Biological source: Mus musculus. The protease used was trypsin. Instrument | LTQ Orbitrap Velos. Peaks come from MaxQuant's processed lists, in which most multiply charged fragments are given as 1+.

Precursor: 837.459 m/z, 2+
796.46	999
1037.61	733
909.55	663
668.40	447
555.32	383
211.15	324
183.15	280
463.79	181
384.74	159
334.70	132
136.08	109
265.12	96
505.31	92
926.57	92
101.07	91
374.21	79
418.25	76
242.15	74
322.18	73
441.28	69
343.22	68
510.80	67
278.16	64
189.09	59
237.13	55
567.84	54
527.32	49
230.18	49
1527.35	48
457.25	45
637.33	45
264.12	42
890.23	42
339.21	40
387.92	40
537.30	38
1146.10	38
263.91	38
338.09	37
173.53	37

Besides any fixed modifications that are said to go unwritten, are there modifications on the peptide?
Yes, the peptide bears a TMT 6/10/11-plex tag on the N-terminus.

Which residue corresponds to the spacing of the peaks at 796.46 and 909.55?
It works out to 113.09, which fits leucine or isoleucine (L/I) (residue mass 113.08).

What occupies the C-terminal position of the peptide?
The residue is glycine (G).

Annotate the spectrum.
264.12 is y3 +TSG, 637.33 is y6 +PLY, 418.25 is b2 +[+229.1629]-TS, 555.32 is b3 +H, 668.40 is b4 +L, 796.46 is b5 +Q, 909.55 is b6 +L, 1037.61 is b7 +Q, 567.84 is b8(2+) +P, 510.80 is b7-NH3(2+), 527.32 is a3, 183.15 is int(PL-CO), 189.09 is int(TS), 211.15 is int(PL), 237.13 is int(YT-CO), 242.15 is int(LQ), 265.12 is int(YT), 339.21 is int(LQP), 374.21 is int(PLY), 101.07 is immonium Q, 136.08 is immonium Y

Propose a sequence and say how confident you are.
  [+229.1629]-TSHLQLQPLYTSG: 99%

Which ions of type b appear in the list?
b2, b3, b4, b5, b6, b7 and b8.